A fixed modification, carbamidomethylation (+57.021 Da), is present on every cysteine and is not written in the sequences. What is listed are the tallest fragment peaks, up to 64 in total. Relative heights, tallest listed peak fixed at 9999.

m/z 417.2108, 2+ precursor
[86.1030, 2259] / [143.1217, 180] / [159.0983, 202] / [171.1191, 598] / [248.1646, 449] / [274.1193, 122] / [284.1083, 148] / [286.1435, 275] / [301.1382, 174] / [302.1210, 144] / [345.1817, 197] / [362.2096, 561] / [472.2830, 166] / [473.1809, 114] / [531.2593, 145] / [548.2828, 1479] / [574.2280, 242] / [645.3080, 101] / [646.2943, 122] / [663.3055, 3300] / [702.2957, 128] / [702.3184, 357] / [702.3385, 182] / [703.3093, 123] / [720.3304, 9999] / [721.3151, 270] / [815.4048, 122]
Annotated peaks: 248.1646 = y_2 | 362.2096 = y_3 | 548.2828 = y_4 | 663.3055 = y_5 | 720.3304 = y_6 | 171.1191 = b_2 | 286.1435 = b_3 | 345.1817 = y_3-NH3 | 531.2593 = y_4-NH3 | 645.3080 = y_5-H2O | 646.2943 = y_5-NH3 | 702.3184 = y_6-H2O | 703.3093 = y_6-NH3 | 143.1217 = a_2 | 274.1193 = internal-DW-CO | 301.1382 = internal-WN | 302.1210 = internal-DW | 473.1809 = internal-GDWN
Proposed peptide: LGDWNTK
Confidence: 99%
Not ruled out: none in contention
Chemical formula: C37H56N10O12
Precursor error: -1.0 ppm
Intensity explained: 83%
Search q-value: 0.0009
Observed mass: 832.407 Da
Order not fixed by the main ion series: T6-K7

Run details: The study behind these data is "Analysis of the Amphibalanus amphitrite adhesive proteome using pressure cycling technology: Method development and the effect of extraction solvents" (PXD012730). Sample: Amphibalanus amphitrite. Sample details: material: adhesive (gummy glue). enzyme=trypsin. The peptides were measured on TripleTOF 5600.